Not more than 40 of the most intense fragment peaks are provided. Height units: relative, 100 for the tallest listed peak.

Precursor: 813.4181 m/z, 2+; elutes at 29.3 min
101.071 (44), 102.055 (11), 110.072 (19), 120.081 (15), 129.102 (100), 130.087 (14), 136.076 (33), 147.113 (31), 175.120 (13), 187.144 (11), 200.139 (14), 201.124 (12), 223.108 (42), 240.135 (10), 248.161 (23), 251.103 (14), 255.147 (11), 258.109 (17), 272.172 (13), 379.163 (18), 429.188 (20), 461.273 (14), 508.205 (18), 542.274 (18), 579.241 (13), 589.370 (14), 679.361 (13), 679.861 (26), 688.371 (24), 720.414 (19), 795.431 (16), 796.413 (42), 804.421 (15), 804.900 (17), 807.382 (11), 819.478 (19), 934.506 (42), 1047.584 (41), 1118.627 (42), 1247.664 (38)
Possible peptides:
1. SYQEALDVMKNVTK 0.99
PTMs: none
Precursor error: +5.3 ppm
Intensity explained: 77%
Protein: (5-formylfuran-3-yl)methyl phosphate synthase (mfnB, Q6LZC1)
Position in protein: 93-106
Assigned peaks:
147.113 y_1
248.161 y_2
461.273 y_4
589.370 y_5
720.414 y_6
819.478 y_7
934.506 y_8
1047.584 y_9
1118.627 y_10
1247.664 y_11
688.371 y_12^2
251.103 b_2
379.163 b_3
508.205 b_4
579.241 b_5
129.102 y_1-H2O
130.087 y_1-NH3
679.361 y_12-H2O^2
679.861 y_12-NH3^2
223.108 a_2
804.421 precursor-H2O^2
804.900 precursor-NH3^2
201.124 internal VT
258.109 internal QE
101.071 imm(Q)
102.055 imm(E)
136.076 imm(Y)

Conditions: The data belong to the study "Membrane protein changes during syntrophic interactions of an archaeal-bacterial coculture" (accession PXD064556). Organisms in this study: Nitratidesulfovibrio vulgaris str. Hildenborough and Methanococcus maripaludis S2. Recorded for this sample: treatment: monoculture; material: whole cells; medium: CCMA medium, anaerobic, 37 °C; time: stationary phase. The digestion used trypsin. Instrument: Orbitrap Exploris 480; fragmentation: HCD.